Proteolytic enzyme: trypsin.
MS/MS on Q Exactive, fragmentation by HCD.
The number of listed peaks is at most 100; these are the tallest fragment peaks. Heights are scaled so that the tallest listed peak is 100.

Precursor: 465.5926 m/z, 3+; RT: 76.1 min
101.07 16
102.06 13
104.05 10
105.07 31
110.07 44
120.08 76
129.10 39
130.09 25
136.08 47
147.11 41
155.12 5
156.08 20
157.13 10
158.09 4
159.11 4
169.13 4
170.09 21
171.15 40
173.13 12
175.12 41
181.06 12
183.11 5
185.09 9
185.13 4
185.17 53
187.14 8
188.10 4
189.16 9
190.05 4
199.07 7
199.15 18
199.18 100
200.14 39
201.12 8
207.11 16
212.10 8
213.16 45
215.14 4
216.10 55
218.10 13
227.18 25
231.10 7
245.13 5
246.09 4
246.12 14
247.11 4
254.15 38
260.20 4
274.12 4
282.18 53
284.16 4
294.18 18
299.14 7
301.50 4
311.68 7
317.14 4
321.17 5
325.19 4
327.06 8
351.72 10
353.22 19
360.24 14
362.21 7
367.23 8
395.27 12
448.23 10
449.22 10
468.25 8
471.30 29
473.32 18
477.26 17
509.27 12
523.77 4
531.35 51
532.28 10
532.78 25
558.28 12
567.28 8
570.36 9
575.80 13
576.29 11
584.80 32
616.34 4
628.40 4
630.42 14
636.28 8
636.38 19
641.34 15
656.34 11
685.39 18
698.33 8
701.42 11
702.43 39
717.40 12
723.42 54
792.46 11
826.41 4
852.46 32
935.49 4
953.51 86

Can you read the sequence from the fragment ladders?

The precursor's neutral mass is 1393.756 Da, given m/z 465.5926 and charge 3+.

With water plus a proton (19.018) as the starting point, the y ladder from the C-terminus reads:
y1 175.12: +156.10 = R
y2 360.24: +185.12 = K(+57.02)
y3 473.32: +113.08 = L/I
y4 636.38: +163.06 = Y
y5 723.42: +87.04 = S
y6 852.46: +129.04 = E
y7 953.51: +101.05 = T
Intact peptide (MH+) less the final y ion: 441.25 = unidentified residues

Sequence with mass gaps: [gap 441.25]TESYLK(+57.02)R. Mass does not tell L from I, so L stands for either.

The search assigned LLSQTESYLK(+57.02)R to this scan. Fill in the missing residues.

441.25: LLSQ, 441.259 by calculation
Peptide mass: 1393.757 Da (calculated).

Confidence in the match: 90%
Fragment matches: a2 at 199.18, y7 at 953.51, y5 at 723.42, imm Y at 136.08, y1 at 175.12, y9^2+ at 584.80, y6 at 852.46, y8-NH3^2+ at 532.78, b2 at 227.18, y4 at 636.38, y3 at 473.32, y7^2+ at 477.26, imm Q at 101.07, y10^2+ at 641.34, y2 at 360.24, y9-H2O^2+ at 575.80, imm E at 102.06, y9-NH3^2+ at 576.29, y8-H2O^2+ at 532.28, y7-H2O^2+ at 468.25, y5^2+ at 362.21, internal SQT-H2O at 299.14, y7-H2O at 935.49, internal SQT at 317.14, y1-NH3 at 158.09